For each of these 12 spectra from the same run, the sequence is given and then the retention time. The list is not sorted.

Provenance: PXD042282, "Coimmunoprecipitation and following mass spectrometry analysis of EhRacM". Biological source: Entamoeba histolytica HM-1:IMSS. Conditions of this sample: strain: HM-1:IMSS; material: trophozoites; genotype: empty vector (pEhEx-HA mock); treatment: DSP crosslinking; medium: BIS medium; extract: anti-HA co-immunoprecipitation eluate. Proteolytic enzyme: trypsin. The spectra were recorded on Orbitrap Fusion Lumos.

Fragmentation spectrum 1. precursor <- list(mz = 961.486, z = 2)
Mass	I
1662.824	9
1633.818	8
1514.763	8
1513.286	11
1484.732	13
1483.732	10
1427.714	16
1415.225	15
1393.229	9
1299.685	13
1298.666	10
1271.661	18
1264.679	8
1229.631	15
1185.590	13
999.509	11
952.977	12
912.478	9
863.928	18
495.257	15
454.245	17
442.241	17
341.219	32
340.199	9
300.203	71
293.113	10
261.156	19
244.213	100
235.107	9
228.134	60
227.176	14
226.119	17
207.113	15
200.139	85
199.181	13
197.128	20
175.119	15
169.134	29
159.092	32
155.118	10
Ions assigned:
| m/z | ion |
|---|---|
| 159.092 | W immonium |
| 261.156 | y2 |
| 442.241 | b4 |
| 495.257 | y4 |
| 912.478 | b8 |
| 952.977 | p-NH3²⁺ |
| 999.509 | b9 |
| 1185.590 | b10 |
| 1298.666 | b11 |
| 1427.714 | b12 |
Candidate sequences:
- RVADLVEESWLESFNK, firm, 99%
Recorded at 76.6 min

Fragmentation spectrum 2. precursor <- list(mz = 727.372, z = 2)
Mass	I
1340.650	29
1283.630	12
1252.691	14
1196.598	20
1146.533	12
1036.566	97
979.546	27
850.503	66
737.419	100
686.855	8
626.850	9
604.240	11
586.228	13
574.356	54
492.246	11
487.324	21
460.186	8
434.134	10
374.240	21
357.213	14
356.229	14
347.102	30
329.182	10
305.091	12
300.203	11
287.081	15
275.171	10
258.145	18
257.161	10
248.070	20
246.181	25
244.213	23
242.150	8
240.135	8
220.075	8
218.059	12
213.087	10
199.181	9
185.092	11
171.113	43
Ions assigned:
| m/z | ion |
|---|---|
| 171.113 | b2 |
| 218.059 | int(C(cam)G) |
| 220.075 | int(SC(cam)-CO) |
| 240.135 | b3-H2O |
| 242.150 | int(LQ) |
| 246.181 | y2 |
| 248.070 | int(SC(cam)) |
| 258.145 | b3 |
| 287.081 | int(GSC(cam)-H2O) |
| 305.091 | int(GSC(cam)) |
| 329.182 | int(SLQ) |
| 347.102 | int(C(cam)GE) |
| 356.229 | y3-H2O |
| 357.213 | y3-NH3 |
| 374.240 | y3 |
| 434.134 | int(SC(cam)GE) |
| 460.186 | int(C(cam)GEI) |
| 487.324 | y4 |
| 492.246 | int(YSLQ) |
| 574.356 | y5 |
| 586.228 | b6-H2O |
| 604.240 | b6 |
| 737.419 | y6 |
| 850.503 | y7 |
| 979.546 | y8 |
| 1036.566 | y9 |
| 1196.598 | y10 |
| 1283.630 | y11 |
| 1340.650 | y12 |
Candidate sequences:
- LGSC(cam)GEIYSLQVK, firm, 99%
Recorded at 58.1 min

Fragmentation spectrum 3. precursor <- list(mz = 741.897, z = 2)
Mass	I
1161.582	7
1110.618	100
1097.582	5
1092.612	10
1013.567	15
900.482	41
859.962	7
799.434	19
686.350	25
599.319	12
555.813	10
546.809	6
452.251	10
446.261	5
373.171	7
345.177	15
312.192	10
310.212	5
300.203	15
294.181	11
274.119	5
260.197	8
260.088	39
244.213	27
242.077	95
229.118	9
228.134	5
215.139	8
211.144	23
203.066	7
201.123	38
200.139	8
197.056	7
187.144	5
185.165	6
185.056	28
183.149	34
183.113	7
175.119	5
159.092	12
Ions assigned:
| m/z | ion |
|---|---|
| 183.113 | int(LS-H2O) |
| 183.149 | int(LP-CO) |
| 185.056 | b2-H2O |
| 187.144 | int(LT-CO) |
| 201.123 | int(LS) |
| 203.066 | b2 |
| 211.144 | int(LP) |
| 215.139 | int(LT) |
| 242.077 | b3-H2O |
| 260.088 | b3 |
| 294.181 | y2 |
| 312.192 | int(PLT) |
| 345.177 | a4 |
| 373.171 | b4 |
| 452.251 | y4 |
| 546.809 | y10-H2O²⁺ |
| 555.813 | y10²⁺ |
| 599.319 | y5 |
| 686.350 | y6 |
| 799.434 | y7 |
| 900.482 | y8 |
| 1013.567 | y9 |
| 1092.612 | y10-H2O |
| 1110.618 | y10 |
Candidate sequences:
- DSGLPLTLSFGTFK, firm, 99%
Recorded at 83.9 min

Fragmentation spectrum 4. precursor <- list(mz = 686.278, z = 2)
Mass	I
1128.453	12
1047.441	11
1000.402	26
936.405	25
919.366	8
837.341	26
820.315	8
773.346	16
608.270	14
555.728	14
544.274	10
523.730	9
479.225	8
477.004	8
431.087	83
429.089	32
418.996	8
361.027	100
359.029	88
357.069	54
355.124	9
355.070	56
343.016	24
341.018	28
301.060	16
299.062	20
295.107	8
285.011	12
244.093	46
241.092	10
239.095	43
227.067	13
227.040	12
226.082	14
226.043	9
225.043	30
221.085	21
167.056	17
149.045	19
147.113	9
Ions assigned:
| m/z | ion |
|---|---|
| 147.113 | y1 |
| 226.082 | b2-H2O |
| 227.067 | b2-NH3 |
| 244.093 | b2 |
| 355.124 | b3-NH3 |
| 479.225 | y4 |
| 544.274 | y5-CH4SO |
| 555.728 | y9-H2O²⁺ |
| 608.270 | y5 |
| 773.346 | y7-CH4SO |
| 820.315 | y7-NH3 |
| 837.341 | y7 |
| 936.405 | y8-CH4SO |
| 1000.402 | y8 |
| 1128.453 | y9 |
Candidate sequences:
- DQQYNDEM(ox)NAK, firm, 99%
Recorded at 20.1 min

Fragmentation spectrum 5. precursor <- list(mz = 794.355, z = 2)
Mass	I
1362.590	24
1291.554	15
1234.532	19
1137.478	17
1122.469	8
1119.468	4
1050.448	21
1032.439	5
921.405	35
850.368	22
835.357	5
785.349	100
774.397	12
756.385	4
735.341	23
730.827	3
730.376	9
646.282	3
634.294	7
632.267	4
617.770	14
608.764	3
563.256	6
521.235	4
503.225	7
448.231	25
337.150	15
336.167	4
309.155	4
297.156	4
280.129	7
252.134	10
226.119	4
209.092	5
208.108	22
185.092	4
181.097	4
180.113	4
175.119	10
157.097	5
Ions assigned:
| m/z | ion |
|---|---|
| 157.097 | int(PS-CO) |
| 175.119 | y1 |
| 185.092 | int(PS) |
| 208.108 | b2-H2O |
| 209.092 | b2-NH3 |
| 226.119 | b2 |
| 280.129 | b3-NH3 |
| 297.156 | b3 |
| 336.167 | b4-H2O |
| 337.150 | b4-NH3 |
| 448.231 | y3 |
| 521.235 | b6-NH3 |
| 563.256 | y4 |
| 608.764 | y11-H2O²⁺ |
| 617.770 | y11²⁺ |
| 634.294 | y5 |
| 646.282 | y12²⁺ |
| 735.341 | y6 |
| 785.349 | p-H2O²⁺ |
| 835.357 | b9-H2O |
| 850.368 | y7 |
| 921.405 | y8 |
| 1032.439 | y9-H2O |
| 1050.448 | y9 |
| 1119.468 | y10-H2O |
| 1122.469 | b12-H2O |
| 1137.478 | y10 |
| 1234.532 | y11 |
| 1291.554 | y12 |
| 1362.590 | y13 |
Candidate sequences:
- QPAGPSEADTADSWR, firm, 99%
Recorded at 43.4 min

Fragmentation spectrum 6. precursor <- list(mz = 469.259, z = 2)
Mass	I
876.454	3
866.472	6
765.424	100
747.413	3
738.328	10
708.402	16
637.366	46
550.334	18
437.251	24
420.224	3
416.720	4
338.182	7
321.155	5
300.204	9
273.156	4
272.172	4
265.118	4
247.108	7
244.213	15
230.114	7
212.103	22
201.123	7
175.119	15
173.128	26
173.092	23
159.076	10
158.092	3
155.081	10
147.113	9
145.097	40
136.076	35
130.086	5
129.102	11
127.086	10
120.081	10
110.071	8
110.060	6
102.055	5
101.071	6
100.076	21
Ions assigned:
| m/z | ion |
|---|---|
| 136.076 | Y immonium |
| 145.097 | a2 |
| 155.081 | b2-H2O |
| 158.092 | y1-NH3 |
| 159.076 | int(TG) |
| 173.092 | b2 |
| 173.128 | int(SI-CO) |
| 175.119 | y1 |
| 201.123 | int(SI) |
| 212.103 | b3-H2O |
| 230.114 | b3 |
| 321.155 | y2-NH3 |
| 338.182 | y2 |
| 420.224 | y3-NH3 |
| 437.251 | y3 |
| 550.334 | y4 |
| 637.366 | y5 |
| 708.402 | y6 |
| 747.413 | y7-H2O |
| 765.424 | y7 |
| 866.472 | y8 |
Candidate sequences:
- ATGASIVYR, firm, 99%
Recorded at 36.3 min

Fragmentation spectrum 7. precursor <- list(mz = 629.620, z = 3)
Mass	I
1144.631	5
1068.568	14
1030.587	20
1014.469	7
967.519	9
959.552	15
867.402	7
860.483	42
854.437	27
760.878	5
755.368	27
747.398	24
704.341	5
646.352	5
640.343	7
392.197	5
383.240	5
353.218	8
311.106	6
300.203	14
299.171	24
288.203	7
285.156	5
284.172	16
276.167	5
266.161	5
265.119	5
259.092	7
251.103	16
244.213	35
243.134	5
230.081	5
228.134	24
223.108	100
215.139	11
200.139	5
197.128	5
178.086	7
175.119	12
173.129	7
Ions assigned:
| m/z | ion |
|---|---|
| 223.108 | a2 |
| 251.103 | b2 |
| 266.161 | y2-H2O |
| 284.172 | y2 |
| 383.240 | y3 |
| 640.343 | y5 |
| 755.368 | y6 |
| 854.437 | y7 |
| 967.519 | y8 |
| 1068.568 | y9 |
Candidate sequences:
- SYEEYM(ox)TLVDEQVHK, firm, 99%
Recorded at 57.8 min

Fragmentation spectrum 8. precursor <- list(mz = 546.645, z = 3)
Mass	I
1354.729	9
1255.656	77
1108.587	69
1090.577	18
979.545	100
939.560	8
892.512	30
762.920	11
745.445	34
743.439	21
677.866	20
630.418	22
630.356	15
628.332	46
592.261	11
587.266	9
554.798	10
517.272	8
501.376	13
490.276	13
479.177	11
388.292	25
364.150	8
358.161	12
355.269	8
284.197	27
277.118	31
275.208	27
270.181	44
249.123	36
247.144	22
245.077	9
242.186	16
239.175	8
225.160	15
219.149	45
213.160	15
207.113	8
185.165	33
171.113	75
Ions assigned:
| m/z | ion |
|---|---|
| 171.113 | b2 |
| 185.165 | int(LV-CO) |
| 213.160 | int(LV) |
| 219.149 | int(VF-CO) |
| 242.186 | int(LK) |
| 245.077 | int(DE) |
| 247.144 | int(VF) |
| 249.123 | int(FE-CO) |
| 270.181 | int(GLV) |
| 275.208 | y2 |
| 277.118 | int(FE) |
| 284.197 | b3 |
| 355.269 | int(ILK) |
| 358.161 | int(DEI) |
| 364.150 | int(FES) |
| 388.292 | y3 |
| 479.177 | int(ESFD) |
| 490.276 | y8²⁺ |
| 501.376 | y4 |
| 554.798 | y9²⁺ |
| 628.332 | y10²⁺ |
| 630.418 | y5 |
| 677.866 | y11²⁺ |
| 745.445 | y6 |
| 762.920 | y13²⁺ |
| 892.512 | y7 |
| 979.545 | y8 |
| 1090.577 | y9-H2O |
| 1108.587 | y9 |
| 1255.656 | y10 |
| 1354.729 | y11 |
Candidate sequences:
- IGLVFESFDEILKK, firm, 99%
Recorded at 82.9 min

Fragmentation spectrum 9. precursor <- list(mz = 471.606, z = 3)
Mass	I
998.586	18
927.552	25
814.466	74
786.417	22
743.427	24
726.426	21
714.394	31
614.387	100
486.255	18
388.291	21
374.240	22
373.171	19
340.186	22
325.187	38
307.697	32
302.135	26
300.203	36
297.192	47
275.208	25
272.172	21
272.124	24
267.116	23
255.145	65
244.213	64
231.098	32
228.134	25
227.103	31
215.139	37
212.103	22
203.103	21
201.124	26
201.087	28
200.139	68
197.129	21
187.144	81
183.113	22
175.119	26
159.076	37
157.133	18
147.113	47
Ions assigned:
| m/z | ion |
|---|---|
| 147.113 | y1 |
| 187.144 | a2 |
| 197.129 | b2-H2O |
| 215.139 | b2 |
| 272.124 | int(EAA) |
| 275.208 | y2 |
| 302.135 | int(TEA) |
| 307.697 | y5²⁺ |
| 340.186 | int(PEI) |
| 373.171 | int(TEAA) |
| 388.291 | y3 |
| 486.255 | b5 |
| 614.387 | y5 |
| 743.427 | y6 |
| 814.466 | y7 |
| 927.552 | y8 |
| 998.586 | y9 |
Candidate sequences:
- LTEAALAEPEIKK, firm, 99%
Recorded at 45.0 min

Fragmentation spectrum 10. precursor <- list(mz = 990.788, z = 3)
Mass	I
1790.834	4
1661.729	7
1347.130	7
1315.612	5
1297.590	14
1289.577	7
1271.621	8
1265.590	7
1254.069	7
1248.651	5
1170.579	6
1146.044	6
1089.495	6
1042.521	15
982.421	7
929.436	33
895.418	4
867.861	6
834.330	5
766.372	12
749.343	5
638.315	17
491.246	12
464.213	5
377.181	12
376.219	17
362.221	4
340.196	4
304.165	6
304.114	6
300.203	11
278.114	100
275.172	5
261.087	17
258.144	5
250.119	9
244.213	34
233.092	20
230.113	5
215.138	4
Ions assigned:
| m/z | ion |
|---|---|
| 230.113 | int(TQ) |
| 250.119 | a2 |
| 258.144 | y2-NH3 |
| 261.087 | b2-NH3 |
| 275.172 | y2 |
| 278.114 | b2 |
| 304.114 | int(SSE) |
| 376.219 | y3 |
| 377.181 | b3 |
| 464.213 | b4 |
| 491.246 | y4 |
| 638.315 | y5 |
| 749.343 | y6-NH3 |
| 766.372 | y6 |
| 895.418 | y14²⁺ |
| 929.436 | y7 |
| 1042.521 | y8 |
| 1089.495 | y17²⁺ |
| 1146.044 | y18²⁺ |
| 1170.579 | y9 |
| 1254.069 | y20²⁺ |
| 1265.590 | y21-CH4SO²⁺ |
| 1271.621 | y10 |
| 1297.590 | y21²⁺ |
| 1347.130 | y22²⁺ |
Candidate sequences:
- YNVSSEIEQMKENM(ox)TQIYQFDTQK, good, 90%
- YNVSSEIEQM(ox)KENMTQIYQFDTQK, speculative, 10%
Localization is not certain.
Recorded at 69.7 min

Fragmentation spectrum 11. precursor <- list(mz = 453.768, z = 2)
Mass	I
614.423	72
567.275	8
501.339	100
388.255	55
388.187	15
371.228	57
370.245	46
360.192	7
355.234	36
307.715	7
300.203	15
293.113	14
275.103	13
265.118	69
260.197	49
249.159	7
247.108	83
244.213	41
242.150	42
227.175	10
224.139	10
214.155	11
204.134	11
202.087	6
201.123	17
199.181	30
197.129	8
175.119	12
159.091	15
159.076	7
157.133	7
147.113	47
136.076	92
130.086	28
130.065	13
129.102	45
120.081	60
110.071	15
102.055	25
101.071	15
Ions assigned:
| m/z | ion |
|---|---|
| 101.071 | Q immonium |
| 102.055 | a1 |
| 129.102 | y1-H2O |
| 130.086 | y1-NH3 |
| 136.076 | Y immonium |
| 147.113 | y1 |
| 199.181 | int(LI-CO) |
| 214.155 | int(IQ-CO) |
| 227.175 | int(LI) |
| 242.150 | int(IQ) |
| 260.197 | y2 |
| 265.118 | a2 |
| 275.103 | b2-H2O |
| 293.113 | b2 |
| 307.715 | y5²⁺ |
| 355.234 | int(LIQ) |
| 370.245 | y3-H2O |
| 371.228 | y3-NH3 |
| 388.187 | b3-H2O |
| 388.255 | y3 |
| 501.339 | y4 |
| 614.423 | y5 |
Candidate sequences:
- EYLIQLK, firm, 99%
Recorded at 59.1 min

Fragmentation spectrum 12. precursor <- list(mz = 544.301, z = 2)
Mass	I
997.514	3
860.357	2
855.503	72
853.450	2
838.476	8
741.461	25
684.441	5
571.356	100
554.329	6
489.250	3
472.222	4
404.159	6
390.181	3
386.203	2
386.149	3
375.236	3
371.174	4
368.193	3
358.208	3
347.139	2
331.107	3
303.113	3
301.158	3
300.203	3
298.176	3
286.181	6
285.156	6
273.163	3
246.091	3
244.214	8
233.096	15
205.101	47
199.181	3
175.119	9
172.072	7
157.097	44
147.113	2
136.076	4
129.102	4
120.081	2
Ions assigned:
| m/z | ion |
|---|---|
| 172.072 | int(NG) |
| 175.119 | y1 |
| 205.101 | a2 |
| 233.096 | b2 |
| 246.091 | int(MN) |
| 285.156 | int(NGL) |
| 286.181 | y5²⁺ |
| 298.176 | int(PVT) |
| 303.113 | int(MNG) |
| 347.139 | b3 |
| 358.208 | y3-NH3 |
| 375.236 | y3 |
| 386.149 | b4-H2O |
| 404.159 | b4 |
| 554.329 | y5-NH3 |
| 571.356 | y5 |
| 684.441 | y6 |
| 741.461 | y7 |
| 838.476 | y8-NH3 |
| 855.503 | y8 |
Candidate sequences:
- TMNGLPVTVR, firm, 99%
Recorded at 52.5 min